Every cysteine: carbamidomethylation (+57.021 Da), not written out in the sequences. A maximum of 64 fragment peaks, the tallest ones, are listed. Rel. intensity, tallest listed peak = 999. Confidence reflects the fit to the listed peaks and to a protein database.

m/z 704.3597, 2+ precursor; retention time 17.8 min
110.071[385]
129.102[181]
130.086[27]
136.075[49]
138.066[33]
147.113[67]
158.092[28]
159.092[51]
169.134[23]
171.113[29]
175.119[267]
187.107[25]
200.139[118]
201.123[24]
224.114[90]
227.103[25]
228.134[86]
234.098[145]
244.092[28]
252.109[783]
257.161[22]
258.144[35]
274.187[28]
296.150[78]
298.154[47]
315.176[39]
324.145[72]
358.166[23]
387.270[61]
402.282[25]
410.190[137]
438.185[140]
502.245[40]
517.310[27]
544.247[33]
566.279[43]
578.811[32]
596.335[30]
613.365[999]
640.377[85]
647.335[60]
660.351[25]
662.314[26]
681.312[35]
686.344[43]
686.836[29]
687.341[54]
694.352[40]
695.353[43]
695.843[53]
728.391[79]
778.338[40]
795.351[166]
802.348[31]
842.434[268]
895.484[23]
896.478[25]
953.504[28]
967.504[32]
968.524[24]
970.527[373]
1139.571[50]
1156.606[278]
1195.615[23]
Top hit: GGHWKNDPELVR
Conf.: secure
Formula: C62H94N20O18
Calculated mass: 1406.7055 Da
Error: -0.5 ppm
Matched intensity: 77%
Neutral mass: 1406.705 Da
Stretches of unproven order: P8-E9
Assigned peaks: 110.071 [H immonium], 158.092 [y1-NH3], 159.092 [W immonium], 175.119 [y1], 224.114 [a3], 227.103 [int(PE)], 234.098 [b3-H2O], 252.109 [b3], 257.161 [y2-NH3], 274.187 [y2], 296.150 [int(HW-CO)], 324.145 [int(HW)], 387.270 [y3], 410.190 [a4], 438.185 [b4], 544.247 [int(WKND)], 566.279 [b5], 578.811 [y9++], 596.335 [y5-NH3], 613.365 [y5], 647.335 [y10++], 662.314 [b6-H2O], 695.353 [precursor-H2O++], 695.843 [precursor-NH3++], 728.391 [y6], 795.351 [b7], 842.434 [y7], 953.504 [y8-NH3], 970.527 [y8], 1139.571 [y9-NH3], 1156.606 [y9]

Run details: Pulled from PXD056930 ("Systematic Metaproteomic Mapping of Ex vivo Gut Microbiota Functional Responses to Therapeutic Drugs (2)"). Sample conditions: organism: human gut metagenome; material: feces (ex vivo cultured gut microbiota). Proteolytic enzyme: trypsin. How were the spectra acquired? On Orbitrap Exploris 480, using HCD.